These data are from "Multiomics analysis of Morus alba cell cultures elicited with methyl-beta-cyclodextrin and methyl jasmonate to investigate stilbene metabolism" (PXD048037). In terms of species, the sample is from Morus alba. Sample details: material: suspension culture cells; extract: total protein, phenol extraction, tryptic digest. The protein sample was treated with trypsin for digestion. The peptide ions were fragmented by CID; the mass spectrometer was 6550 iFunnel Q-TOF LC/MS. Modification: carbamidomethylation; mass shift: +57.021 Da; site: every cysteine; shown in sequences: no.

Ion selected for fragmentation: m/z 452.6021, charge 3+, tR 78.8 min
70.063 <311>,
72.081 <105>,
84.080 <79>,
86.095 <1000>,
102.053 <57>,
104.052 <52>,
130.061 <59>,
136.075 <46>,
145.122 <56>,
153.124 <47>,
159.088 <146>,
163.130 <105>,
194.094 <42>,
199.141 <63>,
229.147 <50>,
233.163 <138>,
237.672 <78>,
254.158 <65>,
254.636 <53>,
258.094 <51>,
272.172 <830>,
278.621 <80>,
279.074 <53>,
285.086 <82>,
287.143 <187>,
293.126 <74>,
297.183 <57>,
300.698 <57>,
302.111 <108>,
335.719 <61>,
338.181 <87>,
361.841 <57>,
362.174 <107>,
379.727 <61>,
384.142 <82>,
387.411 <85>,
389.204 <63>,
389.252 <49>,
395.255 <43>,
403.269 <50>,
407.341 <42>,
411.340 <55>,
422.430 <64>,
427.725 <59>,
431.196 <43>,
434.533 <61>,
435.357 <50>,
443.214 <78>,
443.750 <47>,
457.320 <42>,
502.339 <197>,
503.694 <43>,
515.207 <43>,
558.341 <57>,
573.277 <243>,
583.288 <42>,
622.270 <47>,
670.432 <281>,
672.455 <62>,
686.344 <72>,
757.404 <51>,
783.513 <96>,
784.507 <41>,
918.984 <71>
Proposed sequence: KFLLPAIWDPR, 0.99
Mods: none; Chemical formula: C67H102N16O14; Error: +6.1 ppm; Intensity explained: 53%; Backbone bonds with an ion: 6 of 10; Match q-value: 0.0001; From protein: Protein EXORDIUM-like 2 (L484_012733, W9RFX2); Position in protein: 276-286; Order taken from the database: K1-L3, W8-D9, P10-R11
Fragment matches:
70.063	immonium P
84.080	immonium K-NH3
86.095	immonium L/I
272.172	y2
287.143	y4++
302.111	int. WD
335.719	b6++
389.252	b3
427.725	y7++
502.339	b4
573.277	y4
583.288	int. PAIWD
670.432	b6
757.404	y6
783.513	b7